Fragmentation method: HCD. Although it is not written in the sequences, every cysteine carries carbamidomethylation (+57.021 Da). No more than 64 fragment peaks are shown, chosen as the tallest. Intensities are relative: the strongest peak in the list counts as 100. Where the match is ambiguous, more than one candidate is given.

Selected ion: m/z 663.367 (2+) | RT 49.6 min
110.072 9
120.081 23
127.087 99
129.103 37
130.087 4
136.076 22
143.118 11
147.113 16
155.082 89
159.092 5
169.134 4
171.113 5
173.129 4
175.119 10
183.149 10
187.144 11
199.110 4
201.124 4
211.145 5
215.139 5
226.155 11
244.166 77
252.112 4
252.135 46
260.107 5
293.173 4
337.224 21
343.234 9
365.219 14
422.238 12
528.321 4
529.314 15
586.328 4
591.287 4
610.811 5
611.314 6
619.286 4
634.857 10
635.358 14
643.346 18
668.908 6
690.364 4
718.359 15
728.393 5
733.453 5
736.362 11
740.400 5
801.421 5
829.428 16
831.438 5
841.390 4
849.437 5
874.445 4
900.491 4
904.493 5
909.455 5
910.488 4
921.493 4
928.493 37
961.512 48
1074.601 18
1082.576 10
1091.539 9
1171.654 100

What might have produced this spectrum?
GPPLGFLDWVPK
Estimated probability: 99%

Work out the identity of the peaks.
immonium F 120.08
a2 127.09
y1-H2O 129.10
y1-NH3 130.09
internal LG-CO 143.12
y1 147.11
b2 155.08
immonium W 159.09
internal LG 171.11
internal PL-CO 183.15
internal PL 211.15
y2-H2O 226.16
y2 244.17
b3 252.14
a4 337.22
y3 343.23
b4 365.22
b5 422.24
internal PLGFL 528.32
y4 529.31
y10^2 586.33
y11^2 634.86
y11^2 iso1 635.36
internal PLGFLD 643.35
y6-NH3 740.40
y7 904.49
y8 961.51
y9 1074.60
b10 1082.58
y10 1171.65

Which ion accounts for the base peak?
The peak at m/z 1171.654 is assigned to y10, which represents the last 10 residues (PLGFLDWVPK), charge 1+.

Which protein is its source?
Metallophosphoesterase domain-containing protein 1 (MPPED1, O15442), residues 246 to 257.

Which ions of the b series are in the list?
b2, b3, b4, b5 and b10.

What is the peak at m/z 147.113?
Peak at m/z 147.113, assigned y1: the last residue (K), charge 1+.